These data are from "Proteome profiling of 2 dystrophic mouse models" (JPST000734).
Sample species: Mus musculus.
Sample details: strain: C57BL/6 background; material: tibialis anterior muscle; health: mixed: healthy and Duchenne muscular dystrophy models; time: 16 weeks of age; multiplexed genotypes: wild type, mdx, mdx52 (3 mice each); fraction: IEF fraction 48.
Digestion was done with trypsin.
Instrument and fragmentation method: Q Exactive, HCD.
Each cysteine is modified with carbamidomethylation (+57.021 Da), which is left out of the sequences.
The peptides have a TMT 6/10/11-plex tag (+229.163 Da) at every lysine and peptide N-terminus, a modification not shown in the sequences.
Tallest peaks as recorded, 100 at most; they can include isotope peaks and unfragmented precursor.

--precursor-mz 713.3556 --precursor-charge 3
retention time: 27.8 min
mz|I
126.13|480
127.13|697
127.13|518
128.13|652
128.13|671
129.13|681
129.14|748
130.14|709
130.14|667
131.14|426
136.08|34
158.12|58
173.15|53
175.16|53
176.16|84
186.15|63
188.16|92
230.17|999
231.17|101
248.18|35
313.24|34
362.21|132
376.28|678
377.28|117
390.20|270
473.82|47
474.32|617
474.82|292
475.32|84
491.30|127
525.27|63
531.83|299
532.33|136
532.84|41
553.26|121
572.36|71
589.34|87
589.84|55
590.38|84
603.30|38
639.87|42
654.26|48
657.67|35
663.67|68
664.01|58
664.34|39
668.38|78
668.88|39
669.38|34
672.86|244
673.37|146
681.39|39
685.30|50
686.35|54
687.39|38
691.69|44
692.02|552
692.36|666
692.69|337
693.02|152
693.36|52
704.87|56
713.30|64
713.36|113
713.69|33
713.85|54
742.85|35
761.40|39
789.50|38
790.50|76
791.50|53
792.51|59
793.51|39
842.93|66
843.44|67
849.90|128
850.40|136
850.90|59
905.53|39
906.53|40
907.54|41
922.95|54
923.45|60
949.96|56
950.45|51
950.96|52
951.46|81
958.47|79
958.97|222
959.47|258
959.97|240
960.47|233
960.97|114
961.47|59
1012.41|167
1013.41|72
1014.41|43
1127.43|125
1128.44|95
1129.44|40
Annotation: reporter (126.13) | reporter (127.13) | reporter (127.13) | reporter (128.13) | reporter (128.13) | reporter (129.13) | reporter (129.14) | reporter (130.14) | reporter (130.14) | reporter (131.14) | immonium Y (136.08) | whole tag (230.17) | whole tag isotope (231.17) | a1 (362.21) | y1 (376.28) | y1 isotope (377.28) | b1 (390.20) | y4 2+ (474.32) | y4 2+ isotope (474.82) | y4 2+ 2nd isotope (475.32) | y2 (491.30) | a2 (525.27) | y5 2+ (531.83) | y5 2+ isotope (532.33) | y5 2+ 2nd isotope (532.84) | b2 (553.26) | y3-H2O (572.36) | y6 2+ (589.34) | y6 2+ isotope (589.84) | y3 (590.38) | y7 2+ (639.87) | a3 (685.30) | internal DDKV (687.39) | parent-CH4SO 3+ (692.02) | parent-CH4SO 3+ isotope (692.36) | parent-CH4SO 3+ 2nd isotope (692.69) | parent-CH4SO 3+ 3rd isotope (693.02) | parent 3+ (713.36) | parent 3+ isotope (713.69) | b6-CH4SO (1012.41) | b6-CH4SO isotope (1013.41) | b6-CH4SO 2nd isotope (1014.41) | b7-CH4SO (1127.43) | b7-CH4SO isotope (1128.44) | b7-CH4SO 2nd isotope (1129.44)
Call: CYCM(ox)TDDKVDK, 99%
PTMs: oxidation on M4
Theoretical neutral mass: 2137.0462 Da
Precursor mass error: -0.6 ppm
Share of listed intensity explained: 76%
Taxon: Mus musculus